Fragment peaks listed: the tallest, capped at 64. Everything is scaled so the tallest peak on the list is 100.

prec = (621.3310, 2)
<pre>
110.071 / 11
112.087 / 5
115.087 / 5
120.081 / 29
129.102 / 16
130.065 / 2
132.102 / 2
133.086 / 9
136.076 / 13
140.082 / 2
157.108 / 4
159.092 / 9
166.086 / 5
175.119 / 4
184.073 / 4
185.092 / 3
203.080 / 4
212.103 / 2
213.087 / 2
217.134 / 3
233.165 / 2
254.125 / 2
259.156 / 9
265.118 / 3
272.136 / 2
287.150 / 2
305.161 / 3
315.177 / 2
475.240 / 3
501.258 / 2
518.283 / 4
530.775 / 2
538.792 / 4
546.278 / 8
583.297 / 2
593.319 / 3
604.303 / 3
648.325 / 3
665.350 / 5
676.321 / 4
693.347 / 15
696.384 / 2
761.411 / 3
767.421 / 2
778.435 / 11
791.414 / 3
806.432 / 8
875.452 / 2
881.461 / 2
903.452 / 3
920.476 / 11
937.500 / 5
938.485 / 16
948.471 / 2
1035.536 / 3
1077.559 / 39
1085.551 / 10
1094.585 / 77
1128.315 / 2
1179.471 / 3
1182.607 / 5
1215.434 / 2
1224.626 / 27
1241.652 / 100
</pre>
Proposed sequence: RFGNAFLNRF (confidence 99%)
Modifications: none
Precursor mass error: +0.7 ppm
Share of listed intensity explained: 45%
Bonds covered: 9 of 9
Protein's organism: Homo sapiens
Precursor neutral mass: 1240.647 Da
Marked peaks: imm R-NH3 = 112.087; imm F = 120.081; y1 = 166.086; b2-NH3 = 287.150; y2-NH3 = 305.161; b4 = 475.240; a5 = 518.283; b9^2 = 538.792; b5 = 546.278; a6 = 665.350; b6-NH3 = 676.321; b6 = 693.347; y5 = 696.384; y6 = 767.421; a7 = 778.435; b7 = 806.432; y7 = 881.461; b8-NH3 = 903.452; b8 = 920.476; y8 = 938.485; y9 = 1085.551; parent = 1241.652

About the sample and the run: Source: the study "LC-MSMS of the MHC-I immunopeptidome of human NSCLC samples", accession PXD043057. The biological material was derived from Homo sapiens. Conditions of this sample: material: lung tumor tissue; clinical group: non-small cell lung carcinoma; extract: MHC class I immunoprecipitation (W6/32), eluted peptides. Keep in mind that nobody digested this sample with a protease before measuring it. Instrument of acquisition: orbitrap.